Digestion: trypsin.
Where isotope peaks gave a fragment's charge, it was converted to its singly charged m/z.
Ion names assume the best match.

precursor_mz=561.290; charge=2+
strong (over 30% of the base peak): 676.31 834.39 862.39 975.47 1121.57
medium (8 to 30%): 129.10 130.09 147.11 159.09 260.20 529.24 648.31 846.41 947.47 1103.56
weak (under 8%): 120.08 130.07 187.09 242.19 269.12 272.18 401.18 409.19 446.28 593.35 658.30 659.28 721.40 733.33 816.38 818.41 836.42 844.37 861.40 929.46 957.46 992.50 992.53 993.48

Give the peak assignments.
imm(F) = 120.08, y1-H2O = 129.10, y1-NH3 = 130.09, y1 = 147.11, imm(W) = 159.09, y2-H2O = 242.19, y2 = 260.20, b2-NH3 = 269.12, b3 = 401.18, y3 = 446.28, b4 = 529.24, y4 = 593.35, a5 = 648.31, b5-H2O = 658.30, b5-NH3 = 659.28, b5 = 676.31, y5 = 721.40, y6-H2O = 818.41, a6 = 834.39, b6-H2O = 844.37, b6 = 862.39, a7 = 947.47, b7-H2O = 957.46, b7 = 975.47, y7 = 992.53, p = 1121.57

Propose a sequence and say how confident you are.
1) ERDQFWLK (0.99)

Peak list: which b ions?
b3, b4, b5, b6 and b7.

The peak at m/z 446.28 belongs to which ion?
It is y3 at m/z 446.28: the last 3 residues (WLK), charge 1+.

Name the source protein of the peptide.
Drebrin-like protein B (LOC118272438, A0A9R0EF77, Spodoptera frugiperda), residues 172 to 179; it is shared, with other genes numbering 2.